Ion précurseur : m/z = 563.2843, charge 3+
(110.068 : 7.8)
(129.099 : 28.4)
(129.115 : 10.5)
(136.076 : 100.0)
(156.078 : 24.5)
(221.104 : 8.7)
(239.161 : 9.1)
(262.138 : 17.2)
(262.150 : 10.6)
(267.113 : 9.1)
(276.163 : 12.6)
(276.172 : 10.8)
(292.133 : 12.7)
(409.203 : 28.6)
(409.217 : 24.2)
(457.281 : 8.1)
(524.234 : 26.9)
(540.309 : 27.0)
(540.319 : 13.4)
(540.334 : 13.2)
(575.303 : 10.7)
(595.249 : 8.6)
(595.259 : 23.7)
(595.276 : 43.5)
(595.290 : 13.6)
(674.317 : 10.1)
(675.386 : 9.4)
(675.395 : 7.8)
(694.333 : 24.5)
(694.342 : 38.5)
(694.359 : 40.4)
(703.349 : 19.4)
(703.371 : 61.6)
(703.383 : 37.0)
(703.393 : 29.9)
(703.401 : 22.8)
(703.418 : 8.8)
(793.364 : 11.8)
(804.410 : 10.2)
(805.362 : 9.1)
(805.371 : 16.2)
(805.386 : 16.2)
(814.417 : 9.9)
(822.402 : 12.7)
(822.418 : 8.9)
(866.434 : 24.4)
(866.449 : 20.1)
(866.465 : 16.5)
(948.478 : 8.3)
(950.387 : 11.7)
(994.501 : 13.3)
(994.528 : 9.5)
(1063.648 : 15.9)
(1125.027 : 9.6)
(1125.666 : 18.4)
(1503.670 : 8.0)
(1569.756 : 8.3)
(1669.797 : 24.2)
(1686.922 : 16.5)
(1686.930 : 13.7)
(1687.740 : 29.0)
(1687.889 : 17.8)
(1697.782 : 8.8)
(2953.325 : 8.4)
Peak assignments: 262.138 = y2; 409.203 = y3; 524.234 = y4; 595.276 = y5; 694.342 = y6; 822.402 = y7; 540.319 = b5; 703.383 = b6; 866.434 = b7; 994.501 = b8; 804.410 = y7-H2O; 805.371 = y7-NH3; 262.150 = b5-NH3++; 675.386 = a6; 136.076 = Imm-Y
Proposed peptide: KPSINYYQVADFKD
Certainty: 99%
Molecular formula: C78H114N18O24
Calculated monoisotopic mass: 1686.8253 Da
Matched intensity: 34%
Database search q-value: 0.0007
Taxon: Homo sapiens

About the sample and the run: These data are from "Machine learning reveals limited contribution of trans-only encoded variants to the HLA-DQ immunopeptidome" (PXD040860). The specimen is from Homo sapiens. HLA-DQ affinity purification with SPVL3 antibody from cell pellets, acid elution, offline C18 RP-HPLC fractionation at pH 2 (2-min fractions), with iRT peptides added; nanoLC C18 gradient, TripleTOF 5600, positive mode IDA with CID. Conditions of this sample: run type: fraction series; strain: IHW09063; material: HLA-homozygous B lymphoblastoid cells; medium: RPMI with 15% fetal bovine serum and sodium pyruvate; extract: HLA-DQ-bound peptides (SPVL3 antibody affinity eluate); fraction: RP-HPLC fraction 21. Take into account that no protease digestion was applied to these peptides. The peptides were measured on TripleTOF 5600.